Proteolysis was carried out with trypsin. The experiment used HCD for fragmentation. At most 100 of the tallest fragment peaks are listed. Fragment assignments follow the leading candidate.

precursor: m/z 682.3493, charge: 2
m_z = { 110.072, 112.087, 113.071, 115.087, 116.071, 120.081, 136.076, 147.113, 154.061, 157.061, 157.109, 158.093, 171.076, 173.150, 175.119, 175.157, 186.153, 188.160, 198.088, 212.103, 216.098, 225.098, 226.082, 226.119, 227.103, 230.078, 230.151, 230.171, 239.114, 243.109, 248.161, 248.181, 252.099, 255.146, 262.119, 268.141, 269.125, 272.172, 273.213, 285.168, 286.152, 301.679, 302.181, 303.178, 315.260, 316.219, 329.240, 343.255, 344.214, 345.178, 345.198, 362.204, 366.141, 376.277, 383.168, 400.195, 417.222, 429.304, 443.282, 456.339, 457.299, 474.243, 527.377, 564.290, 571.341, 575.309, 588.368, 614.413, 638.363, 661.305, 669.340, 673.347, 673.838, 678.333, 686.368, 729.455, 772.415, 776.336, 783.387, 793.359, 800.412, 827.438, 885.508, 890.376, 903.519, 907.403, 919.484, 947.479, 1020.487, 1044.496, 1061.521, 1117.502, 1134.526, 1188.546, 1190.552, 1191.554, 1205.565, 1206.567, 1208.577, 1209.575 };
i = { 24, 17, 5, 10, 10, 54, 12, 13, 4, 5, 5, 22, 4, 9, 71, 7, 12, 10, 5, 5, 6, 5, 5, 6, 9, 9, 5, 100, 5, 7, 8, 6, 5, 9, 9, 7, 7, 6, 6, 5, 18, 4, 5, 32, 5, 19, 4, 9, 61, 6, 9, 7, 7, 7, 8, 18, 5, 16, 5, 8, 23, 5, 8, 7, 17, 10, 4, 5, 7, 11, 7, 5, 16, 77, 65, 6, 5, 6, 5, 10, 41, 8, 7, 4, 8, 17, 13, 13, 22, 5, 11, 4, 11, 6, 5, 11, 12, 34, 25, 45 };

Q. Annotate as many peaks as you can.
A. 175.119 y1 +R, 303.178 y2 +Q, 417.222 y3 +N, 564.290 y4 +F, 678.333 y5 +N, 793.359 y6 +D, 907.403 y7 +N, 1020.487 y8 +L, 344.214 b1 +(tmt)-N, 457.299 b2 +L, 571.341 b3 +N, 686.368 b4 +D, 800.412 b5 +N, 947.479 b6 +F, 1061.521 b7 +N, 157.109 y1-H2O, 158.093 y1-NH3, 285.168 y2-H2O, 286.152 y2-NH3, 400.195 y3-NH3, 661.305 y5-NH3, 776.336 y6-NH3, 890.376 y7-NH3, 669.340 b4-NH3, 783.387 b5-NH3, 1044.496 b7-NH3, 316.219 a1, 429.304 a2, 772.415 a5, 919.484 a6, 673.347 parent-H2O^2, 673.838 parent-NH3^2, 230.078 ND internal, 243.109 NQ internal, 262.119 NF internal, 112.087 immonium R-NH3, 120.081 immonium F, 230.171 tag ion

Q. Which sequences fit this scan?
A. {"(tmt)-NLNDNFNQR": 0.99}

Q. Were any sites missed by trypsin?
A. The peptide contains none.